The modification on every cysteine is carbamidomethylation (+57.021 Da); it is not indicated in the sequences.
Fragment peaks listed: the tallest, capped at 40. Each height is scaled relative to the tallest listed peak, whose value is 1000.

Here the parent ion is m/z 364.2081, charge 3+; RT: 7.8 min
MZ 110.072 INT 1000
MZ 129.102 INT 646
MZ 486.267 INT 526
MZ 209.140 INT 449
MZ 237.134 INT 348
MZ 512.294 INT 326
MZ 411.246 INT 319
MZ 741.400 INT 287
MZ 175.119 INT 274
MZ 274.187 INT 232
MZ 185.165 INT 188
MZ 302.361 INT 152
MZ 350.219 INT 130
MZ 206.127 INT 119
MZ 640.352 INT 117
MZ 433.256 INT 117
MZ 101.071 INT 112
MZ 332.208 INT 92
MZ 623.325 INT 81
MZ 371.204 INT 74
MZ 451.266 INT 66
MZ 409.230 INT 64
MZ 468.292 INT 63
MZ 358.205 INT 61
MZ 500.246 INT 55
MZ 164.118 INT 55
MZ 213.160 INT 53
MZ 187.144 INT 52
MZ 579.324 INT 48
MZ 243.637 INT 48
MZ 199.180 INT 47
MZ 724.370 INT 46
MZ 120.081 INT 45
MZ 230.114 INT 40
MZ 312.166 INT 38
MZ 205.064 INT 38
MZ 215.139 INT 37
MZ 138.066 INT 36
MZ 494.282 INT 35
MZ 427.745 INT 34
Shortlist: {"HVITQTHVR": 0.99}
PTMs: none
Calculated monoisotopic mass: 1089.6043 Da
Precursor error: -1.7 ppm
Share of listed intensity explained: 73%
Measured neutral mass: 1089.602 Da
Assignments:
110.072	immonium H
209.140	a2
237.134	b2
512.294	y4
411.246	y3
741.400	y6
175.119	y1
274.187	y2
185.165	internal VI-CO
350.219	b3
206.127	y3^2+
640.352	y5
433.256	b4-H2O
101.071	immonium Q
332.208	b3-H2O
623.325	y5-NH3
371.204	y6^2+
451.266	b4
358.205	precursor-H2O^3+
213.160	internal VI
187.144	internal IT-CO
579.324	b5
724.370	y6-NH3
230.114	internal TQ
312.166	y5-NH3^2+
215.139	internal IT
494.282	y4-H2O
427.745	y7^2+

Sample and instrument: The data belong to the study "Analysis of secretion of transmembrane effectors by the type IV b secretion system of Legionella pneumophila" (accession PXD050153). The sample material stems from Legionella pneumophila. The digesting enzyme was trypsin. Which instrument and fragmentation? Q Exactive and HCD.